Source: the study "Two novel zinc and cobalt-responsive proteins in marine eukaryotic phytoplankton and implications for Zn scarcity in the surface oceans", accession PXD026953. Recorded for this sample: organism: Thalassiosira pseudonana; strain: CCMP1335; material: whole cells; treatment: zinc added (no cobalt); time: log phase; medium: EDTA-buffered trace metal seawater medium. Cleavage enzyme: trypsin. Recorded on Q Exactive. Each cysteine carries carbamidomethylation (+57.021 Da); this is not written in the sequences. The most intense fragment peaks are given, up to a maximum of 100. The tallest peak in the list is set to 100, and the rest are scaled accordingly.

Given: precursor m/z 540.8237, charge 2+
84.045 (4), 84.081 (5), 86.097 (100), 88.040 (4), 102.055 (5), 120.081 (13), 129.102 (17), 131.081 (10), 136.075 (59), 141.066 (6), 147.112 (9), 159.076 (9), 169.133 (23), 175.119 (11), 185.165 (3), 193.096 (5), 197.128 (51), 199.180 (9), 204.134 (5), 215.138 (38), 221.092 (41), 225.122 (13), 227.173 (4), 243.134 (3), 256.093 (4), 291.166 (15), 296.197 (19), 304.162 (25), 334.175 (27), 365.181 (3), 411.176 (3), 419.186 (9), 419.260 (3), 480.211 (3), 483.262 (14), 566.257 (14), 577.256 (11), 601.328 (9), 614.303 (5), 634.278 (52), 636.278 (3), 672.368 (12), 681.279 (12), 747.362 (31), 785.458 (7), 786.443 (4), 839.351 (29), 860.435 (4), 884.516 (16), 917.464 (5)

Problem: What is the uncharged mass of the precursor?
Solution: 1079.633 Da, i.e. (m/z − 1.00728) × 2.

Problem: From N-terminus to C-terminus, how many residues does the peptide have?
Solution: The peptide is 12 residues long.

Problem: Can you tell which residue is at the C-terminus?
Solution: Lysine (K).

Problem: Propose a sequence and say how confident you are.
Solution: PVVIAGPSGVGK
Confidence in the match: secure, 99%

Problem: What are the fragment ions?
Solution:
mz,ion
86.097,immonium L/I
197.128,b2
169.133,a2
296.197,b3
129.102,y1-H2O
884.516,y10
672.368,y8
601.328,y7
147.112,y1
785.458,y9
204.134,y2
84.081,immonium K-NH3

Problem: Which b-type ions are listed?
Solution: b2 and b3.

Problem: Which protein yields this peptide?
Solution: guanylate kinase (THAPSDRAFT_3448, B8BXT9, Thalassiosira pseudonana), residues 56 to 67.

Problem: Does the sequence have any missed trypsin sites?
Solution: No missed cleavages.

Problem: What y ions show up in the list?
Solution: y1, y2, y7, y8, y9 and y10.